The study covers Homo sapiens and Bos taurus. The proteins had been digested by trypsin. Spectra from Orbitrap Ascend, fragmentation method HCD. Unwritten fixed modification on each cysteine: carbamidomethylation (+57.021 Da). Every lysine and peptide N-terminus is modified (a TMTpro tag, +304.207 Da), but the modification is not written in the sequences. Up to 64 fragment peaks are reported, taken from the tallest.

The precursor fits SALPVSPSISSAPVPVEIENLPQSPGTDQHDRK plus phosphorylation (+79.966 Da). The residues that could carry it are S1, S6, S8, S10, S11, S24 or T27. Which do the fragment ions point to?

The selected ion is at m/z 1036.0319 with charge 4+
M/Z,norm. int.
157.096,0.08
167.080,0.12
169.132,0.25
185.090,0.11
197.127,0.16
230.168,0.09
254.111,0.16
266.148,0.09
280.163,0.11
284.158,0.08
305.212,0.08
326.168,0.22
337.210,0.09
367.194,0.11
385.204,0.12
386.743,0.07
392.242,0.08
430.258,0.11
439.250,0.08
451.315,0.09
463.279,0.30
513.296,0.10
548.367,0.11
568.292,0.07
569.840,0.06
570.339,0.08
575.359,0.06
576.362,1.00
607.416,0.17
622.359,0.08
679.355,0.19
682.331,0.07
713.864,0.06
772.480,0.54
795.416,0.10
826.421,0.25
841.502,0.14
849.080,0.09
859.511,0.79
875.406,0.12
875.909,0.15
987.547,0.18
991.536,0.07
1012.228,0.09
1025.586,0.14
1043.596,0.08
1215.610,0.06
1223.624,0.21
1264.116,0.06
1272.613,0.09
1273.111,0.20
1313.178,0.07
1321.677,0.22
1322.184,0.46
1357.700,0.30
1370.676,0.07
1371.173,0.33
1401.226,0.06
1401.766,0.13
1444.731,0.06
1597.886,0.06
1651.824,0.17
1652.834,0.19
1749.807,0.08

The observation of y9 2+ at 679.355 and y9 at 1357.700 is consistent with S24 and inconsistent with T27. Ion evidence (y12 2+ at 875.406, y19 2+ at 1272.613 and b12 at 1401.766) fits S24, not S11. y12 2+ at 875.406, y19 2+ at 1272.613 and b12 at 1401.766 will fit S24 but will not fit S10. Modified at S24: SALPVSPSISSAPVPVEIENLPQS[+79.9663]PGTDQHDRK.

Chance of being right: 0.99
Peak annotations: 576.362 is b3; 859.511 is b6; 772.480 is b5; 1322.184 is y21-H3PO4 2+ 13C; 463.279 is b2; 1357.700 is y9; 169.132 is internal PV-CO; 826.421 is y12-H3PO4 2+; 1321.677 is y21-H3PO4 2+; 326.168 is internal PVE; 1223.624 is y19-H3PO4 2+; 1273.111 is y19 2+ 13C; 1652.834 is y12-H3PO4 13C; 679.355 is y9 2+; 987.547 is y5; 607.416 is y2; 1651.824 is y12-H3PO4; 197.127 is internal PV; 875.909 is y12 2+ 13C; 1025.586 is b8-H2O; 841.502 is b6-H2O; 1401.766 is b12; 167.080 is internal SP-H2O; 875.406 is y12 2+; 385.204 is internal SPSI; 185.090 is internal SP; 548.367 is a3; 430.258 is y4 2+; 1272.613 is y19 2+; 451.315 is y1; 266.148 is internal PVS-H2O; 305.212 is intact tag; 284.158 is internal PVS; 1043.596 is b8; 157.096 is internal SP-CO; 1749.807 is y12; 392.242 is b1; 439.250 is internal PVEI; 568.292 is internal PVEIE; 682.331 is internal PVEIEN; 1370.676 is y21 2+; 713.864 is y10-H3PO4 2+; 1597.886 is b14